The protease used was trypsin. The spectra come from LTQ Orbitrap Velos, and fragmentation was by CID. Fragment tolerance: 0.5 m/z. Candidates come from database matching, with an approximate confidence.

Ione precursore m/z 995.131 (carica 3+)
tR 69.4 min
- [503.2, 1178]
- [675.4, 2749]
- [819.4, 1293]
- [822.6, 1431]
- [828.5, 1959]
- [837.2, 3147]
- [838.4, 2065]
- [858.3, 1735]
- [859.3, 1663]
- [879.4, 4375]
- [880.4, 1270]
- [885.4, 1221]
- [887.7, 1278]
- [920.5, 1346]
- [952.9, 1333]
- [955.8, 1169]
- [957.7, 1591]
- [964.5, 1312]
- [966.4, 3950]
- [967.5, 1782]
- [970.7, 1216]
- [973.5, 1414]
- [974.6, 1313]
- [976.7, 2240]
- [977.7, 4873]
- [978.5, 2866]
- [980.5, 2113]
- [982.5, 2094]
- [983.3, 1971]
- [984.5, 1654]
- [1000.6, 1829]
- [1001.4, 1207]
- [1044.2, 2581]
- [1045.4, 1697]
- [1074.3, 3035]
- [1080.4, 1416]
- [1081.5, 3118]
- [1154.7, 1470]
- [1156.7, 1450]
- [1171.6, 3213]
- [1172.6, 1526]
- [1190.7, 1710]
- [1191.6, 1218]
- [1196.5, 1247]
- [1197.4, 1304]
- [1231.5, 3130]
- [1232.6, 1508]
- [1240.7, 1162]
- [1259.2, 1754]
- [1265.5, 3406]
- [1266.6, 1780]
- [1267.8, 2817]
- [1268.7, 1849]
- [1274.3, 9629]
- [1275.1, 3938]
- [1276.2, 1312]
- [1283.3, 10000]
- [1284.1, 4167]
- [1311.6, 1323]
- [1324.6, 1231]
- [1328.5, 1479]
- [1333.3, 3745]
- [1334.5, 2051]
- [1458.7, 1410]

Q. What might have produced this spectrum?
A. YGVVPSYAM[Oxidation]PETFNTNDTTGFATALGDK [0.99]

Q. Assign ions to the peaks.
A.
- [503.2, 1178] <y5>
- [675.4, 2749] <y7>
- [819.4, 1293] <b8-H2O>
- [822.6, 1431] <none>
- [828.5, 1959] <b15-H2O^2 or y16-NH3^2>
- [837.2, 3147] <y16^2 or b15^2>
- [838.4, 2065] <none>
- [858.3, 1735] <none>
- [859.3, 1663] <none>
- [879.4, 4375] <y9>
- [880.4, 1270] <y9+i>
- [885.4, 1221] <b16-H2O^2>
- [887.7, 1278] <y17^2>
- [920.5, 1346] <none>
- [952.9, 1333] <none>
- [955.8, 1169] <none>
- [957.7, 1591] <none>
- [964.5, 1312] <none>
- [966.4, 3950] <b9-H2O>
- [967.5, 1782] <b9-H2O+i>
- [970.7, 1216] <none>
- [973.5, 1414] <none>
- [974.6, 1313] <none>
- [976.7, 2240] <none>
- [977.7, 4873] <none>
- [978.5, 2866] <none>
- [980.5, 2113] <y10>
- [982.5, 2094] <none>
- [983.3, 1971] <none>
- [984.5, 1654] <none>
- [1000.6, 1829] <y19^2>
- [1001.4, 1207] <none>
- [1044.2, 2581] <b19-H2O^2>
- [1045.4, 1697] <none>
- [1074.3, 3035] <y20^2>
- [1080.4, 1416] <none>
- [1081.5, 3118] <y11 or b10>
- [1154.7, 1470] <none>
- [1156.7, 1450] <none>
- [1171.6, 3213] <none>
- [1172.6, 1526] <none>
- [1190.7, 1710] <b22^2>
- [1191.6, 1218] <none>
- [1196.5, 1247] <y12>
- [1197.4, 1304] <none>
- [1231.5, 3130] <none>
- [1232.6, 1508] <none>
- [1240.7, 1162] <none>
- [1259.2, 1754] <none>
- [1265.5, 3406] <none>
- [1266.6, 1780] <none>
- [1267.8, 2817] <b24-H2O^2>
- [1268.7, 1849] <none>
- [1274.3, 9629] <none>
- [1275.1, 3938] <none>
- [1276.2, 1312] <none>
- [1283.3, 10000] <y24^2>
- [1284.1, 4167] <none>
- [1311.6, 1323] <b12>
- [1324.6, 1231] <none>
- [1328.5, 1479] <none>
- [1333.3, 3745] <b25^2>
- [1334.5, 2051] <none>
- [1458.7, 1410] <b13>

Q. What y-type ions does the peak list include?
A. y5, y7, y9, y10, y12, y17, y19, y20 and y24.

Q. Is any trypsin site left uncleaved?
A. Missed sites: 0.